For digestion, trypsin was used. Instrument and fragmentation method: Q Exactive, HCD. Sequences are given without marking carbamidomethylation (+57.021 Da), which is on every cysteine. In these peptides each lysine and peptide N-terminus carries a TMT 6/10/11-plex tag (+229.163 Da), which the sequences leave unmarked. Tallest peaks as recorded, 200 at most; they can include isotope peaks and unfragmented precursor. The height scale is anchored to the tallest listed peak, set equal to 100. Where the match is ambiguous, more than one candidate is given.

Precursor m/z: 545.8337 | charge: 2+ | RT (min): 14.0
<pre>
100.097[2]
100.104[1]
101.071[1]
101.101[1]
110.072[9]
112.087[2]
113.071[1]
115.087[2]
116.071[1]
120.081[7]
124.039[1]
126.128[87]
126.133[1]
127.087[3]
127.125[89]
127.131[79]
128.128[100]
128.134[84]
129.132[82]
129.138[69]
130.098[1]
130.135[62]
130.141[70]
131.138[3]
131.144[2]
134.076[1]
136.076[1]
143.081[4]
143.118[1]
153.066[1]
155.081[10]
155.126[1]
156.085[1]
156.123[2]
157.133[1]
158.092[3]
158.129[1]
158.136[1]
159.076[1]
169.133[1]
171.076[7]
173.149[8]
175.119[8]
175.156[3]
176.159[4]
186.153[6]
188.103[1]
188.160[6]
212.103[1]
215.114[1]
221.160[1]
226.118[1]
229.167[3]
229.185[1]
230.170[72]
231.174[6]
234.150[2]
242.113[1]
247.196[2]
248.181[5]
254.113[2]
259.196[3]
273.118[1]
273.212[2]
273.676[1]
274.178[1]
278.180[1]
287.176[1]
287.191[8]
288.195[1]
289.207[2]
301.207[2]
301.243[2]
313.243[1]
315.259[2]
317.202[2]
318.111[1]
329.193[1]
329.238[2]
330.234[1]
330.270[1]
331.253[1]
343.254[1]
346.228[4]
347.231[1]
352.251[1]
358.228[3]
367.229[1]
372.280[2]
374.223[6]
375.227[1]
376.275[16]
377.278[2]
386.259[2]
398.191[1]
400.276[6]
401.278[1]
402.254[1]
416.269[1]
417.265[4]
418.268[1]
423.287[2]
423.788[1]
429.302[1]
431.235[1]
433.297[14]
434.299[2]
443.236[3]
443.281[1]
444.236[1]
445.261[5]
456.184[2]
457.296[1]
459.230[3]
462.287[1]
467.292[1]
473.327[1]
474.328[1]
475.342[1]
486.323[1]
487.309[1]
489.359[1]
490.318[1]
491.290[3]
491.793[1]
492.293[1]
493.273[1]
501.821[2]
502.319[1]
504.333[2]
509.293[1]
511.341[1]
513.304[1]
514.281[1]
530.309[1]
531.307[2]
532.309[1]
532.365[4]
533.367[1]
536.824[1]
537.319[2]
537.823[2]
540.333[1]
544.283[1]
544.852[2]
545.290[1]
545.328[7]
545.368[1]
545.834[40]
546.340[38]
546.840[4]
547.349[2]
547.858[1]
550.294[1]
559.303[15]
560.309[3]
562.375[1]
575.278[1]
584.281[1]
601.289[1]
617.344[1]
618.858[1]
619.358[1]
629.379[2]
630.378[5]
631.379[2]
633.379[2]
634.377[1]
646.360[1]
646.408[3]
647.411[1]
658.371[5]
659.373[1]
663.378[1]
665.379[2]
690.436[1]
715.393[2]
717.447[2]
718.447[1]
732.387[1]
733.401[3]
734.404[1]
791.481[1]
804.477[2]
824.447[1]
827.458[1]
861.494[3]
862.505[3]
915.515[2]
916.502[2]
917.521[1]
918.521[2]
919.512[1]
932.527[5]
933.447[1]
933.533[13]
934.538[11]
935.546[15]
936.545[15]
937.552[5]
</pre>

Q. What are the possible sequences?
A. GSANVGK
Posterior probability: 99%
Alternative assignments: nothing close

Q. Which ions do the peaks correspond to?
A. tag reporter = 126.128, tag reporter = 126.133, tag reporter = 127.125, tag reporter = 127.131, tag reporter = 128.128, tag reporter = 128.134, tag reporter = 129.132, tag reporter = 129.138, tag reporter = 130.135, tag reporter = 130.141, tag reporter = 131.138, tag reporter = 131.144, tag ion = 230.170, tag ion M+1 = 231.174, a1+ = 259.196, internal SAN = 273.118, b1+ = 287.191, b1+ M+1 = 288.195, a2+ = 346.228, a2+ M+1 = 347.231, b2+ = 374.223, b2+ M+1 = 375.227, y1+ = 376.275, y1+ M+1 = 377.278, y2-NH3+ = 416.269, a3+ = 417.265, a3+ M+1 = 418.268, y2+ = 433.297, y2+ M+1 = 434.299, b3+ = 445.261, a4+ = 531.307, a4+ M+1 = 532.309, y3+ = 532.365, y3+ M+1 = 533.367, precursor-H2O++ = 536.824, precursor-NH3++ = 537.319, precursor-NH3++ M+1 = 537.823, precursor++ = 545.834, precursor++ M+1 = 546.340, precursor++ M+2 = 546.840, b4+ = 559.303, b4+ M+1 = 560.309, y4-NH3+ = 629.379, a5+ = 630.378, a5+ M+1 = 631.379, y4+ = 646.408, y4+ M+1 = 647.411, b5+ = 658.371, b5+ M+1 = 659.373, b6+ = 715.393, y5+ = 717.447, y5+ M+1 = 718.447, y6+ = 804.477

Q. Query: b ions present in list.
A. b1, b2, b3, b4, b5 and b6.

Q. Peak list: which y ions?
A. y1, y2, y3, y4, y5 and y6.

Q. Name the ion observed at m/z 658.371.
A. At m/z 658.371 the ion is b5+, which denotes the first 5 residues (GSANV), charge 1+.